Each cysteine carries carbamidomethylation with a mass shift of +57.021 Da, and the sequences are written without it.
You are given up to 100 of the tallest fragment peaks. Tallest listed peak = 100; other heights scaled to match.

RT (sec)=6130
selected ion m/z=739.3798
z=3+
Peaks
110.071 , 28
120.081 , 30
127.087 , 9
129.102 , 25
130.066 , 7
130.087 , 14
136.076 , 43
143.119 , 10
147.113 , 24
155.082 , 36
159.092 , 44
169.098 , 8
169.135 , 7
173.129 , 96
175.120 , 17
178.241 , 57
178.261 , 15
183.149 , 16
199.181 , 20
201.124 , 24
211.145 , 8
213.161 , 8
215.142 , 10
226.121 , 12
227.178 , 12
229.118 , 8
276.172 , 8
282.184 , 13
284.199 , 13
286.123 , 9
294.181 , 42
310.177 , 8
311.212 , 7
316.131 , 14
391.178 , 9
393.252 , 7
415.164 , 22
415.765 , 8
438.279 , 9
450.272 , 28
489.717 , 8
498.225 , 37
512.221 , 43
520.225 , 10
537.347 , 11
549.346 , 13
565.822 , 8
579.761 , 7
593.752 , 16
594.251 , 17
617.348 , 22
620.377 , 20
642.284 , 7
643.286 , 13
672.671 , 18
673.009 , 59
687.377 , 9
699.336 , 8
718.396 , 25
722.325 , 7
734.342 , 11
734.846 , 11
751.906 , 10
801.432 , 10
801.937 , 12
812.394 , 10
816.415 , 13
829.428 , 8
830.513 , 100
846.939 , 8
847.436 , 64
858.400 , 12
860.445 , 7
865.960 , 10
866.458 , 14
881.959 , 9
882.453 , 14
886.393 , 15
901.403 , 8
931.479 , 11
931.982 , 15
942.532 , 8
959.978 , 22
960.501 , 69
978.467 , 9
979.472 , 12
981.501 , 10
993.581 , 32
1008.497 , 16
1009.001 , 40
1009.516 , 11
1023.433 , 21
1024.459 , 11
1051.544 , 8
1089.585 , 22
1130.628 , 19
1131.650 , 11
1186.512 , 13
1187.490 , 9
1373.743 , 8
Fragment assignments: imm. H 110.071, imm. F 120.081, y1-H2O 129.102, y1-NH3 130.087, imm. Y 136.076, y1 147.113, imm. W 159.092, a2 173.129, b2 201.124, y2-H2O 276.172, int PIA 282.184, int IAV 284.199, int PGM 286.123, y2 294.181, y3 393.252, int PGME 415.164, y8²⁺ 415.765, y4 450.272, y5 549.346, y10²⁺ 565.822, y6 620.377, y18³⁺ 672.671, y12²⁺ 687.377, y13²⁺ 751.906, y14²⁺ 801.432, y14²⁺ isotope 801.937, y8 830.513, y15²⁺ 865.960, y15²⁺ isotope 866.458, y16²⁺ 931.479, y16²⁺ isotope 931.982, y17²⁺ 959.978, y9 993.581, y18²⁺ 1008.497, y10 1130.628, y12 1373.743
Best hit: SLPGMEVEGWHYPIAVGVFK - confident
PTMs: none | Elemental formula: C105H154N24O27S | Intensity explained: 44% | Cleavages seen: 16 of 19 | Measured neutral mass: 2215.118 Da | Peptide ends: one end was not made by the enzyme | Order taken from the database: S1-L2, G9-W10, P13-I14

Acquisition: The sample was prepared from Moorella thermoacetica ATCC 39073. Conditions of this sample: strain: ATCC 39073. The proteins underwent trypsin digestion. Instrument: Orbitrap Fusion Lumos; fragmentation: HCD.